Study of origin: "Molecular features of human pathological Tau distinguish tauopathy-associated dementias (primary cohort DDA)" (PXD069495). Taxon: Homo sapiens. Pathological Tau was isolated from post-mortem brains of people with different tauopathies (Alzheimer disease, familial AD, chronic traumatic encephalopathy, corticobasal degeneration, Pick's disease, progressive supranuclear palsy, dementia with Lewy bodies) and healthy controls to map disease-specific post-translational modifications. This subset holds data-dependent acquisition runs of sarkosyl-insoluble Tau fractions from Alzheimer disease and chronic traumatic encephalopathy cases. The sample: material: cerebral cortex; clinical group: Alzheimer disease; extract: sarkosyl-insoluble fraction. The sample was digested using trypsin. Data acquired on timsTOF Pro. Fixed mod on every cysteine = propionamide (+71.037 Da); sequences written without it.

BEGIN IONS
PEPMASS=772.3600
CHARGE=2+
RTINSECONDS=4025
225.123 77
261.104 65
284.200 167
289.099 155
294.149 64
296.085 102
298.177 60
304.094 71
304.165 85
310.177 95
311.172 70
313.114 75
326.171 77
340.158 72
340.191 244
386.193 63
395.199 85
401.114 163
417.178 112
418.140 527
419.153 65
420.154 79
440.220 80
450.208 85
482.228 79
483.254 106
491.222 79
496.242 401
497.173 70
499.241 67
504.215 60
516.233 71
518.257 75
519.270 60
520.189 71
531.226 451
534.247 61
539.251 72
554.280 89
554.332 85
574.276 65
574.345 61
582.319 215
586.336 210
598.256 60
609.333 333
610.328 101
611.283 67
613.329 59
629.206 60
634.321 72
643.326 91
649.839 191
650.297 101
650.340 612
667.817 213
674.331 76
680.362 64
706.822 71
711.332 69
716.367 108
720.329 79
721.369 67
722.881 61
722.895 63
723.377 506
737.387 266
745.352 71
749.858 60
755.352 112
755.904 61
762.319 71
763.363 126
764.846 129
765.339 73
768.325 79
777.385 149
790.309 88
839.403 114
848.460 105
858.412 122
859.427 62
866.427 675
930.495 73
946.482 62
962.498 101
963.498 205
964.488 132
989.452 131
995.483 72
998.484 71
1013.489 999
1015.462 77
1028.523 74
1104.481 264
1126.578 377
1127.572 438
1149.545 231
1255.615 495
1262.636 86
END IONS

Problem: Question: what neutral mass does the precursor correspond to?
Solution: With 1.00728 as the proton mass, (m/z − 1.00728) × 2 = 1542.705 Da.

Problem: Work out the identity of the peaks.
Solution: [(310.177, "y2"), (496.242, "y4"), (609.333, "y5"), (737.387, "y6"), (866.427, "y7"), (1013.489, "y8"), (1126.578, "y9"), (1255.615, "y10"), (289.099, "b2"), (418.140, "b3"), (531.226, "b4"), (995.483, "y8-H2O"), (706.822, "y11-NH3(2+)"), (401.114, "b3-NH3"), (790.309, "b6-NH3"), (261.104, "a2"), (763.363, "precursor-H2O(2+)"), (417.178, "int CEL"), (1127.572, "y9 iso1")]

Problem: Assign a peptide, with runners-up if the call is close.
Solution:
1) NCELFEQLGEYK, 99%

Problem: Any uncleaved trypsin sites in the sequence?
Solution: The peptide contains none.

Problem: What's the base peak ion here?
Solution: m/z 1013.489 represents y8, namely the last 8 residues (FEQLGEYK), charge 1+.

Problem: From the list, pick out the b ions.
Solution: b2, b3 and b4.

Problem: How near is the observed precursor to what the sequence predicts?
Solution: Theory gives m/z 772.3585; the error is then +1.9 ppm.